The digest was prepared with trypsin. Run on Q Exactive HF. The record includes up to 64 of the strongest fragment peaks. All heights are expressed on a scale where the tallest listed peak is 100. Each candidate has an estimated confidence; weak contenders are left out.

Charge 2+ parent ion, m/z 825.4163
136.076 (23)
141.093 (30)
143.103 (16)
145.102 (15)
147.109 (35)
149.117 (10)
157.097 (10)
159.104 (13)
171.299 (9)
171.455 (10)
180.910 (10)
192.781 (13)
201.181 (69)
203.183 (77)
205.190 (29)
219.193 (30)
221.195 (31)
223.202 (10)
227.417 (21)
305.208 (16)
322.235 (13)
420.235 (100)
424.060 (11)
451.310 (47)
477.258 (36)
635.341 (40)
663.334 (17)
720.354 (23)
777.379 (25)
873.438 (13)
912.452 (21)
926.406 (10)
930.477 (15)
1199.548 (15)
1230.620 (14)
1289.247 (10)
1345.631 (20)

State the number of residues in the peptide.
Its length is 10 residues.

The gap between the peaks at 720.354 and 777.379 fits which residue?
Measured gap 57.025 versus residue mass 57.021: a match to glycine (G).

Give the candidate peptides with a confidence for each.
{"[iTRAQ8plex]-DGWGGYGSDK[iTRAQ8plex]": "98%"}

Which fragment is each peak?
y1: 451.310
y6: 930.477
y9: 1230.620
b1: 420.235
b2: 477.258
b3: 663.334
b4: 720.354
b5: 777.379
b9: 1199.548
y6-H2O: 912.452
a3: 635.341
Imm-Y: 136.076
intact tag: 305.208

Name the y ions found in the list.
y1, y6 and y9.

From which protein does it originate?
Scaffold attachment factor B2 (SAFB2, A0A452FZ05), residues 819 to 828; it is shared, with other genes numbering 5.

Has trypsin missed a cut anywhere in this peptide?
Zero.

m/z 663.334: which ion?
m/z: 663.334 | Ion: b3 | Description: the first 3 residues (DGW), charge 1+